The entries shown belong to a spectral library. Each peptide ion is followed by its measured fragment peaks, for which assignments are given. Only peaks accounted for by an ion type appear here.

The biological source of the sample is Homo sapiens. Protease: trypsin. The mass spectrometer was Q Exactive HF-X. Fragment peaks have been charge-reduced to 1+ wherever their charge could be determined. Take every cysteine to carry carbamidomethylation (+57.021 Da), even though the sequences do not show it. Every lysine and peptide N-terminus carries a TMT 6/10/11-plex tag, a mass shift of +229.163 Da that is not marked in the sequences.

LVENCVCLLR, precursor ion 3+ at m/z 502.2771
845.440 (rel. int. 16) <b5>,
820.420 (rel. int. 6) <y6>,
817.446 (rel. int. 13) <a5>,
685.411 (rel. int. 33) <b4>,
667.399 (rel. int. 3) <b4-18>,
660.388 (rel. int. 26) <y5>,
657.416 (rel. int. 8) <a4>,
571.367 (rel. int. 64) <b3>,
561.320 (rel. int. 100) <y4>,
544.292 (rel. int. 9) <y4-17>,
543.372 (rel. int. 12) <a3>,
442.324 (rel. int. 79) <b2>,
414.329 (rel. int. 10) <a2>,
401.288 (rel. int. 20) <y3>,
387.207 (rel. int. 5) <CLL internal>,
384.261 (rel. int. 6) <y3-17>,
373.192 (rel. int. 3) <VCL internal>,
343.255 (rel. int. 61) <b1>,
315.260 (rel. int. 16) <a1>,
288.204 (rel. int. 20) <y2>,
274.123 (rel. int. 19) <CL internal>,
271.177 (rel. int. 17) <y2-17>,
260.107 (rel. int. 9) <CV internal>,
246.128 (rel. int. 35) <CL-28 internal>,
244.094 (rel. int. 3) <EN internal>,
232.112 (rel. int. 8) <CV-28 internal>,
230.171 (rel. int. 33) <cleaved tag>,
227.176 (rel. int. 3) <LL internal>,
226.083 (rel. int. 13) <EN-18 internal>,
199.181 (rel. int. 4) <LL-28 internal>,
175.120 (rel. int. 48) <y1>,
158.093 (rel. int. 9) <y1-17>,
133.043 (rel. int. 41) <imm. C(cam)>,
112.087 (rel. int. 3) <imm. R-17>,
102.055 (rel. int. 14) <imm. E>
Est. probability: 99%

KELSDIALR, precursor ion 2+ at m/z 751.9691
1502.934 (rel. int. 100) <precursor>,
1328.826 (rel. int. 3) <b8>,
1215.738 (rel. int. 17) <b7>,
1187.742 (rel. int. 1) <a7>,
1144.701 (rel. int. 10) <b6>,
1031.616 (rel. int. 38) <b5>,
916.587 (rel. int. 2) <b4>,
916.512 (rel. int. 2) <y8>,
787.470 (rel. int. 3) <y7>,
743.458 (rel. int. 5) <precursor-17^2+>,
742.962 (rel. int. 4) <precursor-18^2+>,
716.473 (rel. int. 3) <b2>,
587.429 (rel. int. 3) <b1>,
472.325 (rel. int. 29) <y4>,
359.241 (rel. int. 2) <y3>,
342.215 (rel. int. 1) <y3-17>,
288.204 (rel. int. 1) <y2>,
271.177 (rel. int. 3) <y2-17>,
230.171 (rel. int. 29) <cleaved tag>,
175.119 (rel. int. 22) <y1>,
158.093 (rel. int. 2) <y1-17>,
112.087 (rel. int. 1) <imm. R-17>,
102.055 (rel. int. 2) <imm. E>
Est. probability: 99%

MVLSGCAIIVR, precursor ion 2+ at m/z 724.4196
1447.836 (rel. int. 32) <precursor>,
1087.633 (rel. int. 10) <y10>,
1061.570 (rel. int. 6) <b8>,
988.563 (rel. int. 11) <y9>,
948.487 (rel. int. 16) <b7>,
877.450 (rel. int. 9) <b6>,
875.480 (rel. int. 7) <y8>,
573.367 (rel. int. 11) <b3>,
460.280 (rel. int. 13) <b2>,
361.211 (rel. int. 22) <b1>,
333.217 (rel. int. 11) <a1>,
257.162 (rel. int. 5) <y2-17>,
230.171 (rel. int. 100) <cleaved tag>,
175.119 (rel. int. 76) <y1>,
158.093 (rel. int. 9) <y1-17>,
112.087 (rel. int. 6) <imm. R-17>
Est. probability: 99%

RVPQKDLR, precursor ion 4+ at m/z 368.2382
1469.935 (rel. int. 66) <precursor>,
1182.740 (rel. int. 60) <b6>,
985.600 (rel. int. 16) <y6>,
888.549 (rel. int. 7) <y5>,
871.521 (rel. int. 14) <y5-17>,
698.406 (rel. int. 12) <PQKD internal>,
601.351 (rel. int. 4) <QKD internal>,
468.315 (rel. int. 23) <b2-17>,
403.231 (rel. int. 4) <y3>,
288.204 (rel. int. 100) <y2>,
271.178 (rel. int. 7) <y2-17>,
230.171 (rel. int. 70) <cleaved tag>,
193.640 (rel. int. 21) <b1^2+>,
175.119 (rel. int. 34) <y1>,
158.093 (rel. int. 10) <y1-17>,
112.087 (rel. int. 7) <imm. R-17>
Est. probability: 99%

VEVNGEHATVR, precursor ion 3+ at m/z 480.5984
994.519 (rel. int. 6) <b7>,
883.442 (rel. int. 7) <y8>,
857.460 (rel. int. 18) <b6>,
829.466 (rel. int. 10) <a6>,
769.398 (rel. int. 8) <y7>,
728.417 (rel. int. 22) <b5>,
712.377 (rel. int. 3) <y6>,
671.395 (rel. int. 14) <b4>,
583.334 (rel. int. 57) <y5>,
557.351 (rel. int. 25) <b3>,
529.356 (rel. int. 7) <a3>,
458.283 (rel. int. 67) <b2>,
446.274 (rel. int. 62) <y4>,
430.288 (rel. int. 9) <a2>,
428.263 (rel. int. 4) <y4-18>,
375.236 (rel. int. 23) <y3>,
329.240 (rel. int. 24) <b1>,
310.152 (rel. int. 3) <HAT internal>,
301.245 (rel. int. 10) <a1>,
274.189 (rel. int. 6) <y2>,
257.162 (rel. int. 6) <y2-17>,
230.171 (rel. int. 49) <cleaved tag>,
209.104 (rel. int. 15) <HA internal>,
201.124 (rel. int. 8) <TV internal>,
183.113 (rel. int. 6) <TV-18 internal>,
181.109 (rel. int. 5) <HA-28 internal>,
175.120 (rel. int. 40) <y1>,
173.129 (rel. int. 4) <TV-28 internal>,
173.093 (rel. int. 3) <AT internal>,
158.093 (rel. int. 9) <y1-17>,
112.087 (rel. int. 5) <imm. R-17>,
110.072 (rel. int. 100) <imm. H>,
102.055 (rel. int. 26) <imm. E>
Est. probability: 99%